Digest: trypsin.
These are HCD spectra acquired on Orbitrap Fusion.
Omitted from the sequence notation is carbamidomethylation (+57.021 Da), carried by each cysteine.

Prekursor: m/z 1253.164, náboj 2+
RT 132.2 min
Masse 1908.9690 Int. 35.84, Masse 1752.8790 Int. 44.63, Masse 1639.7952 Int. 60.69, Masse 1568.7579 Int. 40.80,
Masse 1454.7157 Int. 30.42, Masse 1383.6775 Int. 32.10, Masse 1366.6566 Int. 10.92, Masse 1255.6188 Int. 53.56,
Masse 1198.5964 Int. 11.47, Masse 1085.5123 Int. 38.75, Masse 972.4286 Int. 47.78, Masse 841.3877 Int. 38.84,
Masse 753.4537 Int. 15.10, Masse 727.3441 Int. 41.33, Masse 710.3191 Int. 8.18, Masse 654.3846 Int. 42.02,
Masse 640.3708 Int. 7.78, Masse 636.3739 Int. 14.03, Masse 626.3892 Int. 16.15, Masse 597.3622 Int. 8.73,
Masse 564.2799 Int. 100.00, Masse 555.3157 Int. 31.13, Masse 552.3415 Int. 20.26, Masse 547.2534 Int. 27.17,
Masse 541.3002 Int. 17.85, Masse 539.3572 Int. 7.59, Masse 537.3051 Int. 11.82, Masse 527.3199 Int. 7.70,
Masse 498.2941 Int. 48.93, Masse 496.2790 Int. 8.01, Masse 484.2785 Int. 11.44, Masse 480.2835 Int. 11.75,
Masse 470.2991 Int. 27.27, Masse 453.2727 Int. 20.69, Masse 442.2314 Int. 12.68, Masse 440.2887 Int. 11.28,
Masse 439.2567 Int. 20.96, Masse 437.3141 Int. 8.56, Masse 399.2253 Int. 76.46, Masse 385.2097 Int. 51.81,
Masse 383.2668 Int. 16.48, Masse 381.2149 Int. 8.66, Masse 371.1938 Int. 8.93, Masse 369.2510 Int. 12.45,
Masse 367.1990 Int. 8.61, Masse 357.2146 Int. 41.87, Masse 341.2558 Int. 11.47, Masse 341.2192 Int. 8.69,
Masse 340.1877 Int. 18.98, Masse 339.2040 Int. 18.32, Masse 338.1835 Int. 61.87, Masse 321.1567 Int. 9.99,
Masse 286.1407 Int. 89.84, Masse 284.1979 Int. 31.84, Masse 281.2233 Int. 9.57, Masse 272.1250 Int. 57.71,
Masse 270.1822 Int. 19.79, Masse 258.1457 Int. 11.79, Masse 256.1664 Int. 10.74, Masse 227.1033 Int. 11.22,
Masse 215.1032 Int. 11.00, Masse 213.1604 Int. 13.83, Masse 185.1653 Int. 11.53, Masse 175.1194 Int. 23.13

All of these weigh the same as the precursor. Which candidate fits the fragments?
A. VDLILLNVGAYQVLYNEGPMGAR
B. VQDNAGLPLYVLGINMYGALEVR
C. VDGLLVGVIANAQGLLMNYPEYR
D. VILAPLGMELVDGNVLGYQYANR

Choose C, VDGLLVGVIANAQGLLMNYPEYR.

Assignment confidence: 0.99
Identified fragments: y1 175.12; internal LV-28 185.17; internal LV 213.16; b2 215.10; internal PE 227.10; internal VGV 256.17; internal LVG 270.18; b3 272.13; internal GLL 284.20; internal DGL 286.14; y2-17 321.16; y2 338.18; internal GVIA 341.22; a4 357.21; b4-18 367.20; internal LVGV 369.25; internal GLLV 383.27; b4 385.21; internal DGLL 399.23; a5 470.30; b5-18 480.28; b5 498.29; y4-17 547.25; y4 564.28; b6 597.36; a7 626.39; b7-18 636.37; b7 654.38; y5-17 710.32; y5 727.34; b8 753.45; y6 841.39; y7 972.43; y8 1085.51; y9 1198.60; y10 1255.62; y11-17 1366.66; y11 1383.68; y12 1454.72; y13 1568.76; y14 1639.80; y15 1752.88; y17 1908.97